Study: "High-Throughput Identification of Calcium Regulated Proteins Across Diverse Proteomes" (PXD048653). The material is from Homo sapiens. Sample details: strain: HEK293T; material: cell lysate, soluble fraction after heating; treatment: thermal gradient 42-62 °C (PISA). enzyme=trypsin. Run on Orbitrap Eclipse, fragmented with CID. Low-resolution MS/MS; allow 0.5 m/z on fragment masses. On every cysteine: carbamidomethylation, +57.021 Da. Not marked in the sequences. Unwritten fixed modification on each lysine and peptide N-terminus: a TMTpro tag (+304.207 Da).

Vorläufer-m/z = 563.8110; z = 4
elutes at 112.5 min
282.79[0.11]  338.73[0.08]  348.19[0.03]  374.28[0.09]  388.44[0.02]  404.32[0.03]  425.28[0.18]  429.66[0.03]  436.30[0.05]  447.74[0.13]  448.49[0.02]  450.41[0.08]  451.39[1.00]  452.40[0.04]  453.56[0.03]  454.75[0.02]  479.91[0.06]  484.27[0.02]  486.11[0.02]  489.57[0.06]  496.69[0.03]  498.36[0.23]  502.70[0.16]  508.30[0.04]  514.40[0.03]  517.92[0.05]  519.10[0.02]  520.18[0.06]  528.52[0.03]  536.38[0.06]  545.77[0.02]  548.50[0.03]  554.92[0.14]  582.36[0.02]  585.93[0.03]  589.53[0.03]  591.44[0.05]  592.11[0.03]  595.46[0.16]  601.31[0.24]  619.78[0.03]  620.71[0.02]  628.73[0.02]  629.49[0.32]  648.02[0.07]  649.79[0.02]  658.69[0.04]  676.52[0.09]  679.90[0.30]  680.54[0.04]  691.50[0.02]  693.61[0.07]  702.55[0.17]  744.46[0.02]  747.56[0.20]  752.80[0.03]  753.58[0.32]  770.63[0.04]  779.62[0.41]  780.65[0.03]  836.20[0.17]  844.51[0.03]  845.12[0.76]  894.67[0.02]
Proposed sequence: not identified
Measured neutral mass: 2251.215 Da